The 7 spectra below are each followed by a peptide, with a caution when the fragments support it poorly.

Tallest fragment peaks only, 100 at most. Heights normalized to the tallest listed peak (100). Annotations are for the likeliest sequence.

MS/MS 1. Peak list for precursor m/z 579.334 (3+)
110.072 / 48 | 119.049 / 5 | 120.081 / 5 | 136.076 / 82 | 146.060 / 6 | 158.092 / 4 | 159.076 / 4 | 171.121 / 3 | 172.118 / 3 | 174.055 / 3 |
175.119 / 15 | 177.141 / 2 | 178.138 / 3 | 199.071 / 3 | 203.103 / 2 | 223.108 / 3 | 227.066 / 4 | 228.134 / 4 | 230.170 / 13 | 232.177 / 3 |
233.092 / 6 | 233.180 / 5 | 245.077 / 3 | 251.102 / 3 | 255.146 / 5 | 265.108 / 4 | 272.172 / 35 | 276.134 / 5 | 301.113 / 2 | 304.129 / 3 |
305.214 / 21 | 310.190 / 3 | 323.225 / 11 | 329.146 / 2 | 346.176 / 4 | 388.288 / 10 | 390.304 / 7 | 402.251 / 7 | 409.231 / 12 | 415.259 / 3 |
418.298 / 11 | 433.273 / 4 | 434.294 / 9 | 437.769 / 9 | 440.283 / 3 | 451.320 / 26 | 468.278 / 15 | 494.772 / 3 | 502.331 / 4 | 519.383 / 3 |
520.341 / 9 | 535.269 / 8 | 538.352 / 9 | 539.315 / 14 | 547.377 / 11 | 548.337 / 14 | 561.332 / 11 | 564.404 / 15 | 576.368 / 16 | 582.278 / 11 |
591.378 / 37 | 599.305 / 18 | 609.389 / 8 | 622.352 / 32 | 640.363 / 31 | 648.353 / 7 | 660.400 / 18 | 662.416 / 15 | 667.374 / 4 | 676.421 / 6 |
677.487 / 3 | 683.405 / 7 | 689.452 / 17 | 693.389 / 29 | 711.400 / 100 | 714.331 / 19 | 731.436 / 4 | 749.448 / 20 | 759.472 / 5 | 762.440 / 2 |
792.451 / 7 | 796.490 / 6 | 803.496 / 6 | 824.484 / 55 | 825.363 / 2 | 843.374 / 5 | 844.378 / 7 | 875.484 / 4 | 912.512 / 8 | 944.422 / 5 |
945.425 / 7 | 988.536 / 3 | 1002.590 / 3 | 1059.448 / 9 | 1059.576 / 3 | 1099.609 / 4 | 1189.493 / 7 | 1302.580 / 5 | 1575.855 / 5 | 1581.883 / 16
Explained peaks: none
Putative peptide: unidentified

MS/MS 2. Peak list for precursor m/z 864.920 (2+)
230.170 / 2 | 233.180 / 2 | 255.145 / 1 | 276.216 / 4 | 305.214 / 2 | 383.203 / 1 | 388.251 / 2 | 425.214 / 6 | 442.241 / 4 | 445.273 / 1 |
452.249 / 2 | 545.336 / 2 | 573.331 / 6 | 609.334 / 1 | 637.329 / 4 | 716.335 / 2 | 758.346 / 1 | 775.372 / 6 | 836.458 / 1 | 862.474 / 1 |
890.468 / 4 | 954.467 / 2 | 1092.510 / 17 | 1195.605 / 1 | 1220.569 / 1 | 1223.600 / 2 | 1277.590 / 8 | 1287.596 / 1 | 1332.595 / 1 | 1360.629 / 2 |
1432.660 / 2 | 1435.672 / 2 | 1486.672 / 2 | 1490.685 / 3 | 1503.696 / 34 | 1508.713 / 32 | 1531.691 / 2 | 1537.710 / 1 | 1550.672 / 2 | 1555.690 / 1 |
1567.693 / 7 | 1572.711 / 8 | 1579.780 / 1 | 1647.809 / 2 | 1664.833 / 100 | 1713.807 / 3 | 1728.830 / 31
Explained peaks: 442.241 y4, 775.372 y7, 1092.510 y10, 1220.569 y11, 1277.590 y12, 452.249 b1, 637.329 b3, 954.467 b6, 1287.596 b9, 255.145 y2-NH3, 425.214 y4-NH3, 758.346 y7-NH3, 445.273 b2-CH4SO, 573.331 b3-CH4SO, 890.468 b6-CH4SO, 1223.600 b9-CH4SO, 609.334 a3, 1728.830 prec, 305.214 tag ion
Putative peptide: [TMTpro]-M[Oxidation]GQP[Oxidation]GFP[Oxidation]GYP[Oxidation]GPR (35%); or other (65%)

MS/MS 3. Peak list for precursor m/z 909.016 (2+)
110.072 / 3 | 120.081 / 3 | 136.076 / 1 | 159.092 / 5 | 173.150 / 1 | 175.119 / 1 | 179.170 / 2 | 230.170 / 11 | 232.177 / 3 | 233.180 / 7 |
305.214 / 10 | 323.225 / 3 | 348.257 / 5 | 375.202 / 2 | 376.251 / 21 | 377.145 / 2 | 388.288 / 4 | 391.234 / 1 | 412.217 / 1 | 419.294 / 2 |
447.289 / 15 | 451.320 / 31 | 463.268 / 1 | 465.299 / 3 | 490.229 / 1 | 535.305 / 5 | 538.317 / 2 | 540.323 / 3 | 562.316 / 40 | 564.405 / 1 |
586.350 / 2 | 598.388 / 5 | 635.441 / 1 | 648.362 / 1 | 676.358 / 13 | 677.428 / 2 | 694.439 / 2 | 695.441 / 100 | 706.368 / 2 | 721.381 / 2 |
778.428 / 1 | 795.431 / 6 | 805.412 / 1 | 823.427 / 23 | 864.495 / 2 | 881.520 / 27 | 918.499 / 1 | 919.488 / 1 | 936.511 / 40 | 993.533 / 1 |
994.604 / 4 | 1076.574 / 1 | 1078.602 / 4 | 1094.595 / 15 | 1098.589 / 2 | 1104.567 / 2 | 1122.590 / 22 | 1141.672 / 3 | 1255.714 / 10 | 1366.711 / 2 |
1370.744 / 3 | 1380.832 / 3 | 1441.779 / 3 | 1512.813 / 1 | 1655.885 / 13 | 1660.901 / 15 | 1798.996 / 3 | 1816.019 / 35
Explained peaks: 451.320 y1, 598.388 y2, 695.441 y3, 881.520 y4, 994.604 y5, 1141.672 y6, 1255.714 y7, 1370.744 y8, 1441.779 y9, 376.251 b1, 447.289 b2, 562.316 b3, 676.358 b4, 823.427 b5, 936.511 b6, 1122.590 b7, 1366.711 b9, 677.428 y3-H2O, 864.495 y4-NH3, 805.412 b5-H2O, 918.499 b6-H2O, 919.488 b6-NH3, 348.257 a1, 419.294 a2, 648.362 a4, 795.431 a5, 1094.595 a7, 375.202 internal NFL, 377.145 internal N[Deamidated]NF, 490.229 internal N[Deamidated]NFL, 120.081 imm. F, 159.092 imm. W, 305.214 tag ion
Putative peptide: [TMTpro]-AAN[Deamidated]NFLWPFK[TMTpro] (99%)
PTMs: a TMTpro tag on the N-terminus, deamidation on N3 and a TMTpro tag on K10
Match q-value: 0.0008
Taxon: Python bivittatus
Order not shown by the fragments: none

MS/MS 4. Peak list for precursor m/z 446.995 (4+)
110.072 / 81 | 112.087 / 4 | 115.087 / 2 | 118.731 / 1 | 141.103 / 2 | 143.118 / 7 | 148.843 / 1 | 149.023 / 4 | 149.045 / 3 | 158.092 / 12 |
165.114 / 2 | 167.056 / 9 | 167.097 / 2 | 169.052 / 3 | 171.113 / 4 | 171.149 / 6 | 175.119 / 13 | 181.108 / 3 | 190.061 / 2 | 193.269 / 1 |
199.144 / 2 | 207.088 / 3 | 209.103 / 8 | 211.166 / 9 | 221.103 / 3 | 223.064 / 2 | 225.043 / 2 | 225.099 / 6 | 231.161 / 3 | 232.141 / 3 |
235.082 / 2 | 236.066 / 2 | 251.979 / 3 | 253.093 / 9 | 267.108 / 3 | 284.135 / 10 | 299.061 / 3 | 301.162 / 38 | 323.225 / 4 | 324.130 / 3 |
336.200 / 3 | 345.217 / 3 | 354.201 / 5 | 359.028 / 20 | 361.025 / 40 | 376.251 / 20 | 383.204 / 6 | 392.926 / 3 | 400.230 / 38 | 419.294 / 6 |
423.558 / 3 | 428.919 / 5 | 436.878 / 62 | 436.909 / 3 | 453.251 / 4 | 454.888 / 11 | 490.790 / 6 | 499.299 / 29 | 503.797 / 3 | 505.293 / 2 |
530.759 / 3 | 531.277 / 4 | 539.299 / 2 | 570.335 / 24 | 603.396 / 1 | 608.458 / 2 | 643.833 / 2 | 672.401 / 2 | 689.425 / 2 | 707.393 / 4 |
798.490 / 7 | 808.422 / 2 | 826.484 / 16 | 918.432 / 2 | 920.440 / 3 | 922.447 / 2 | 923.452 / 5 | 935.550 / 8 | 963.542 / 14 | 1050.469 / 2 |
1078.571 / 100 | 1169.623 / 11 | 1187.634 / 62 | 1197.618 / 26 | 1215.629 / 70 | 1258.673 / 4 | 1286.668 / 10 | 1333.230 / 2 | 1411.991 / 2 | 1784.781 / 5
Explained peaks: 175.119 y1, 232.141 y2, 301.162 y3, 400.230 y4, 499.299 y5, 570.335 y6, 707.393 y7, 354.201 y7++, 231.161 b1++, 689.425 b3, 345.217 b3++, 826.484 b4, 963.542 b5, 1078.571 b6, 1215.629 b7, 1286.668 b8, 643.833 b8++, 158.092 y1-NH3, 284.135 y3-NH3, 383.204 y4-NH3, 672.401 b3-NH3, 531.277 b6-NH3++, 1197.618 b7-H2O, 798.490 a4, 935.550 a5, 1187.634 a7, 1258.673 a8, 143.118 internal AV-CO, 171.113 internal AV, 171.149 internal VV-CO, 181.108 internal HA-CO, 199.144 internal VV, 209.103 internal HA, 225.099 internal HD-CO, 253.093 internal HD, 267.108 internal EH, 324.130 internal DHA, 110.072 imm. H, 112.087 imm. R-NH3
Putative peptide: [TMTpro]-RVEHHDHAVVS[Dehydrated]GR (90%)
PTMs: a TMTpro tag on the N-terminus and dehydration on S11
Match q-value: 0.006
Taxon: Python bivittatus
Order not shown by the fragments: V2-E3

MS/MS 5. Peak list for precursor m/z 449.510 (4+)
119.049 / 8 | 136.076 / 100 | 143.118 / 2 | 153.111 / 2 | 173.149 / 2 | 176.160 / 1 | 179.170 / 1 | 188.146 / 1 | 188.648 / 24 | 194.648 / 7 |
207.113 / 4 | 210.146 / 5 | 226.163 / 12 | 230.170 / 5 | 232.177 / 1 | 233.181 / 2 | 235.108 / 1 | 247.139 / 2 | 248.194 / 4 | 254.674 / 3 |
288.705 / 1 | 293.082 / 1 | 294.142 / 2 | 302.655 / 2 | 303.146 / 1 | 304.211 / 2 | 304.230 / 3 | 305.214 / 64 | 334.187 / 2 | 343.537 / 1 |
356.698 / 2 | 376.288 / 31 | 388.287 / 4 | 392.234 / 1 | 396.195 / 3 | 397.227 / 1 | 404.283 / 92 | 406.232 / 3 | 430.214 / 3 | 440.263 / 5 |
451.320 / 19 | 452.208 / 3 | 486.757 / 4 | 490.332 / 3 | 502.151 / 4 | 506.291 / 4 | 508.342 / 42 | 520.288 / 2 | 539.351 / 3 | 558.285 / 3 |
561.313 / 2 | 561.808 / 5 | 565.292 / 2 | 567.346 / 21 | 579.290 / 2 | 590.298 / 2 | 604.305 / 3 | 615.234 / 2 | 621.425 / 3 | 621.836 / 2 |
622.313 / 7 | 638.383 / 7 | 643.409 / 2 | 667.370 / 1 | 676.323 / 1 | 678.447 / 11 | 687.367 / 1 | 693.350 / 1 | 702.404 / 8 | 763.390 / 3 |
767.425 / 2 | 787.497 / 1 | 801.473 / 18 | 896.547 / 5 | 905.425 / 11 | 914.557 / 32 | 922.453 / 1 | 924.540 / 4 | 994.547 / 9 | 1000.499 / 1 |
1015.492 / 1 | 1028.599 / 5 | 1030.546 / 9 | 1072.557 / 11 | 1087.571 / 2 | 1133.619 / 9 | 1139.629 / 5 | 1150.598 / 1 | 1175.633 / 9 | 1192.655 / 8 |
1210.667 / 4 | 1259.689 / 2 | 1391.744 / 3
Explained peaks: none
Putative peptide: none found

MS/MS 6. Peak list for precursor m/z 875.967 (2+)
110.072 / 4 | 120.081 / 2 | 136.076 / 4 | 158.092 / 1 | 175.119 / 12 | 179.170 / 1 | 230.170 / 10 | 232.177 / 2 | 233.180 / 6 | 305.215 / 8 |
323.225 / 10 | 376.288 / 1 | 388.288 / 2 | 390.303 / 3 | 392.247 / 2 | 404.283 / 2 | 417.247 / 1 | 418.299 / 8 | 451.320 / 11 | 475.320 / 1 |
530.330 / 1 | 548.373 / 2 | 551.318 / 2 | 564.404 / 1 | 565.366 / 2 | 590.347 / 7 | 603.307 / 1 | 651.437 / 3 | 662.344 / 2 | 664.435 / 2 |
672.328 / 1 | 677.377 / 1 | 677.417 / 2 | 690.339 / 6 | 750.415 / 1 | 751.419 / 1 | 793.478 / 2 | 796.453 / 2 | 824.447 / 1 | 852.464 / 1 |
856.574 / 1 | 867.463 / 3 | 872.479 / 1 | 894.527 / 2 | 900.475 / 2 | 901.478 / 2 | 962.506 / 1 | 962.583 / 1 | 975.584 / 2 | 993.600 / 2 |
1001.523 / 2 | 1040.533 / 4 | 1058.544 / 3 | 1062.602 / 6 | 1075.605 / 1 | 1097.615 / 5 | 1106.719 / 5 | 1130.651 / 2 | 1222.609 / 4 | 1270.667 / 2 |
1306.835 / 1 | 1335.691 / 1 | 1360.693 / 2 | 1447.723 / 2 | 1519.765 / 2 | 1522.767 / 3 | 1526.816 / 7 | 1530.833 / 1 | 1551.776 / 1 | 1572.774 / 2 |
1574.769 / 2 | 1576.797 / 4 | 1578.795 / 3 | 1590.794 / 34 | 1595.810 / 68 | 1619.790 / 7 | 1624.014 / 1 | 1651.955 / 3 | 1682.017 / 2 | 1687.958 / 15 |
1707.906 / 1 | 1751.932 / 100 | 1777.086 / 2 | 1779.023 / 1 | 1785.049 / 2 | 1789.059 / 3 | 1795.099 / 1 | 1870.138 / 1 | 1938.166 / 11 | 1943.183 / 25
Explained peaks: 175.119 y1, 417.247 y3, 530.330 y4, 750.415 y6, 392.247 b1, 603.307 b4, 690.339 b5, 900.475 b7, 1001.523 b8, 1058.544 b9, 158.092 y1-NH3, 672.328 b5-H2O, 1040.533 b9-H2O, 662.344 a5, 872.479 a7, 867.463 prec-NH3++, 136.076 imm. Y, 305.215 tag ion, 901.478 b7 M+1
Putative peptide: [TMTpro]-SD[Dehydrated]GGSPITGYILER (15%); or [TMTpro]-SD[Dehydrated]GGSPITGYLIER (15%); or other (70%)

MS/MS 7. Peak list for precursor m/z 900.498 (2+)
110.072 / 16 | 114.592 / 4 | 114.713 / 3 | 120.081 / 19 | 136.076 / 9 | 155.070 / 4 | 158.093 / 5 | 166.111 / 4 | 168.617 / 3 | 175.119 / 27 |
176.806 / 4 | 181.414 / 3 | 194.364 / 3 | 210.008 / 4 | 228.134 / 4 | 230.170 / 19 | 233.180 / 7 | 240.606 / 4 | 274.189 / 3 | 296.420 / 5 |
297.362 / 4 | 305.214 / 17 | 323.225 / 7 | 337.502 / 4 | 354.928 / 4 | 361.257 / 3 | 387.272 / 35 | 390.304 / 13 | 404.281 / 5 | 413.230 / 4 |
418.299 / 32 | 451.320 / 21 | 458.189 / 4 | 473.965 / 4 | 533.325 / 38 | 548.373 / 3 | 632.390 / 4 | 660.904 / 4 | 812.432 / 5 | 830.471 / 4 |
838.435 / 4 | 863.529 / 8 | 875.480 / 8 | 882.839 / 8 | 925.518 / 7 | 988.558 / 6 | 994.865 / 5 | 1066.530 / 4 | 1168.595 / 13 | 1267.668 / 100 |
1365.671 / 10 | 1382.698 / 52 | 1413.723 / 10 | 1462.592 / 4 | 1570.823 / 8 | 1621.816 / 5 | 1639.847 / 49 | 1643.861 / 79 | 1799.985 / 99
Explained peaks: 175.119 y1, 274.189 y2, 387.272 y3, 812.432 y6, 925.518 y7, 1168.595 y9, 1267.668 y10, 1382.698 y11, 418.299 b1, 533.325 b2, 632.390 b3, 875.480 b5, 988.558 b6, 1413.723 b9, 158.093 y1-NH3, 1365.671 y11-NH3, 390.304 a1, 1799.985 prec, 458.189 internal N[Deamidated]VNE, 120.081 imm. F, 136.076 imm. Y, 305.214 tag ion
Putative peptide: [TMTpro]-IN[Deamidated]VNEIFYDLVR (99%)
PTMs: a TMTpro tag on the N-terminus and deamidation on N2
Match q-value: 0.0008
Order not shown by the fragments: N4-E5, F7-D9

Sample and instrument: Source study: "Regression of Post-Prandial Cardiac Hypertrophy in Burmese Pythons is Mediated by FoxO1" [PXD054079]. The sample was obtained from Python bivittatus. Digestion was done with trypsin. Spectra were acquired on Q Exactive HF-X. Fragment m/z values are singly charged equivalents where a charge could be assigned, and as recorded otherwise.